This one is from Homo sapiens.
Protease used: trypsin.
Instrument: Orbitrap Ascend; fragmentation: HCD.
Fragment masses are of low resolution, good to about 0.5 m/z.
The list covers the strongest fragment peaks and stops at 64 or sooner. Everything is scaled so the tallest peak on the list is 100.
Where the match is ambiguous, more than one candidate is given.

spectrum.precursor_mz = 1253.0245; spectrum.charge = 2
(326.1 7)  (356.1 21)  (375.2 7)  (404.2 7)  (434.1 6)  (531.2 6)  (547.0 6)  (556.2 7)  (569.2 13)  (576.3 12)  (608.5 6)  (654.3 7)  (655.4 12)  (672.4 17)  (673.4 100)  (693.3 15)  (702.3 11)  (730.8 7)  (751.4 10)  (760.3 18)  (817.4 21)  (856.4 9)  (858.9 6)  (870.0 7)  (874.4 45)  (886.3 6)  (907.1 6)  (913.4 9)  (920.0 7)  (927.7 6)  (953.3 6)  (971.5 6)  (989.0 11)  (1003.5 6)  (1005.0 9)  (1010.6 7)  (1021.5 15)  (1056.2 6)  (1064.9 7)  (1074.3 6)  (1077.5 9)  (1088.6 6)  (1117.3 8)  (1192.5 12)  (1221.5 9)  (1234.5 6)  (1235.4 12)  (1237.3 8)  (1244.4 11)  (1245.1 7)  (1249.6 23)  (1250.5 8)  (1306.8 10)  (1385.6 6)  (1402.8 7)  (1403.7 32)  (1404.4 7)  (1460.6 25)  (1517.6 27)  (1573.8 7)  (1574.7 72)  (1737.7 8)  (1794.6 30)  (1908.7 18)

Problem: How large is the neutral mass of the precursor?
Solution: Taking the proton mass 1.00728 off the m/z and then multiplying by 2 gives 2504.034 Da.

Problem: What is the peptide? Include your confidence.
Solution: GFGDGYNGYGGGPGGGNFGGSPGYGGGR[Label:13C(6)15N(4)] (0.99)

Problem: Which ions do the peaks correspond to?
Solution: y(4) (356.1), y(6) (576.3), y(7) (673.4), y(8) (760.3), y(9) (817.4), y(10) (874.4), y(11) (1021.5), y(13) (1192.5), y(14) (1249.6), y(16) (1403.7), y(16)²⁺ (702.3), y(17) (1460.6), y(17)²⁺ (730.8), y(18) (1517.6), y(19) (1574.7), y(20) (1737.7), y(21) (1794.6), y(22) (1908.7), y(24)²⁺ (1064.9), b(5) (434.1), y(7)-H2O (655.4), y(10)-H2O (856.4), y(11)-H2O (1003.5), y(16)-H2O (1385.6), b(9)-H2O (913.4), b(10)-NH3 (971.5), a(6) (569.2), a(12) (1074.3), b(7)-H2O or y(16)-H2O²⁺ (693.3), y(14) iso1 (1250.5)

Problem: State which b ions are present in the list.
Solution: b5.

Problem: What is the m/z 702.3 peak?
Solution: The peak at m/z 702.3 is assigned to y(16)²⁺, which represents the last 16 residues (PGGGNFGGSPGYGGGR), charge 2+.